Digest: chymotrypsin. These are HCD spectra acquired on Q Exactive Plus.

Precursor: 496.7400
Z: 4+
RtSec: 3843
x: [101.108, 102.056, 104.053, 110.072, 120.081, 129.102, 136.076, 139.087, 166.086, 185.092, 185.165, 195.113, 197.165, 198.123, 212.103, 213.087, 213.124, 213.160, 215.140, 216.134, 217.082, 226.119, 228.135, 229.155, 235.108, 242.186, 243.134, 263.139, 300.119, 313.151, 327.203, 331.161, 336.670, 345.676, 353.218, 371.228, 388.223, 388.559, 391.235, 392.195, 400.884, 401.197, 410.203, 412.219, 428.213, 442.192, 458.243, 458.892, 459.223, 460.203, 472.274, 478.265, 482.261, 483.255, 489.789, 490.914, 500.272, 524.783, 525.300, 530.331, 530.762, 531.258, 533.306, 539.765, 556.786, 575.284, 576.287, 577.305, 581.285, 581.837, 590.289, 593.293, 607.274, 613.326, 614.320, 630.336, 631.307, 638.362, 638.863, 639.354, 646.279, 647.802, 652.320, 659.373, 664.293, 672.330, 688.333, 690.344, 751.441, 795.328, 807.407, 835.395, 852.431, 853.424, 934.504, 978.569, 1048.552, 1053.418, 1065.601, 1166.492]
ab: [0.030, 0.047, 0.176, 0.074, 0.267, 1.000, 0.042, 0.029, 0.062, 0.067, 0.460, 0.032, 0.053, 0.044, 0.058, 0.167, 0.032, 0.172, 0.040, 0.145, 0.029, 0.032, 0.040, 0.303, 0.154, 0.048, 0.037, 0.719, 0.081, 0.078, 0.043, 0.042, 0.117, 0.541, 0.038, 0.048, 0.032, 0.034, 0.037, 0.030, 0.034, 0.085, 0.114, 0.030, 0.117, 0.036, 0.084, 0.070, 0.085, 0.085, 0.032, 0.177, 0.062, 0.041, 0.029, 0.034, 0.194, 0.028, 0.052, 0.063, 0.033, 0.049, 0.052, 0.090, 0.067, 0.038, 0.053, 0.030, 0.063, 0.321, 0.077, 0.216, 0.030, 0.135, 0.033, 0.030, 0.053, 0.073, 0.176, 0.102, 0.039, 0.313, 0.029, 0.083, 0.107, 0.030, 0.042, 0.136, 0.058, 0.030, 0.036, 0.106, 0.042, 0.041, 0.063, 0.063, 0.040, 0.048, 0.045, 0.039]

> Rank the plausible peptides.
KLEEMGFKDTDPDSKPF (0.99)

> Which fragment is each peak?
166.086 = y1+; 263.139 = y2+; 391.235 = y3+; 478.265 = y4+; 593.293 = y5+; 690.344 = y6+; 345.676 = y6++; 242.186 = b2+; 371.228 = b3+; 500.272 = b4+; 631.307 = b5+; 688.333 = b6+; 835.395 = b7+; 539.765 = b9++; 590.289 = b10++; 647.802 = b11++; 672.330 = y6-H2O+; 336.670 = y6-H2O++; 353.218 = b3-H2O+; 530.762 = b9-H2O++; 581.285 = b10-H2O++; 101.108 = a1+; 472.274 = a4+; 807.407 = a7+; 300.119 = int. PDS; 313.151 = int. DSK-H2O; 331.161 = int. DSK; 428.213 = int. PDSK; 460.203 = int. KDTD; 102.056 = immonium E; 104.053 = immonium M; 120.081 = immonium F